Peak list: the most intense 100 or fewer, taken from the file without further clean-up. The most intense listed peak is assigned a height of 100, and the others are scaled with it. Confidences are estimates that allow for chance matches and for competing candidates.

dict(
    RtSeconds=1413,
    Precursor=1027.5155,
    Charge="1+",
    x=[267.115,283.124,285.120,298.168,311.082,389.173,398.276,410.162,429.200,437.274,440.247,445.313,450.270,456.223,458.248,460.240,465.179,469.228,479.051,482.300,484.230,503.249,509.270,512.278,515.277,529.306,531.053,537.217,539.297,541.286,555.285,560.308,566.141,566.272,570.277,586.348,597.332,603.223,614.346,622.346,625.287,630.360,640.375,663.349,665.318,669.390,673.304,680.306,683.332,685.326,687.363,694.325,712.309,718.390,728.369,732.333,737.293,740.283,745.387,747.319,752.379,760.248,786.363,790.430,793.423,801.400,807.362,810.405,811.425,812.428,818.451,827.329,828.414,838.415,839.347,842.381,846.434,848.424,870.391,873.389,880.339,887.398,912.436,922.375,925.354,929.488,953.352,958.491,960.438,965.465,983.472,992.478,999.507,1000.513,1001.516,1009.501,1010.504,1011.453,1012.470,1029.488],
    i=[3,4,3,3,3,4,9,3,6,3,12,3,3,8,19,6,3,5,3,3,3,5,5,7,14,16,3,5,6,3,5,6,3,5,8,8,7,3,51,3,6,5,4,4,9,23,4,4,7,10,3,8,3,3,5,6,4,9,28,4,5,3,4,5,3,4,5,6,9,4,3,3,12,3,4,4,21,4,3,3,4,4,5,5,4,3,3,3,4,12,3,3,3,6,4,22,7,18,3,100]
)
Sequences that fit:
1. SEKLGVMTY: 99%
Mods: none
Formula: C45H74N10O15S
Share of listed intensity explained: 34%
Bond coverage: 7 of 8
Protein match: ATP-dependent zinc metalloprotease YME1L1 (YME1L1, Q96TA2)
Protein's organism: Homo sapiens
Assigned peaks:
283.124: y2
398.276: int(KLGV)
440.247: b4-H2O
458.248: b4
515.277: b5
586.348: a6
597.332: b6-NH3
614.346: b6
665.318: y6-H2O
683.332: y6
728.369: b7-NH3
745.387: b7
793.423: y7-H2O
811.425: y7
812.428: y7 13C
828.414: b8-H2O
846.434: b8
1009.501: parent-H2O
1010.504: parent-H2O 13C

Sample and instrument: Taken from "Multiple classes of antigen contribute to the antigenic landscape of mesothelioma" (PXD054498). Derived from Homo sapiens. Recorded for this sample: material: pleural effusion cells; clinical group: epithelioid malignant pleural mesothelioma; extract: HLA class I peptides (W6/32 immunoprecipitation). No protease was added before measurement. These spectra were measured on Bruker Daltonics timsTOF series.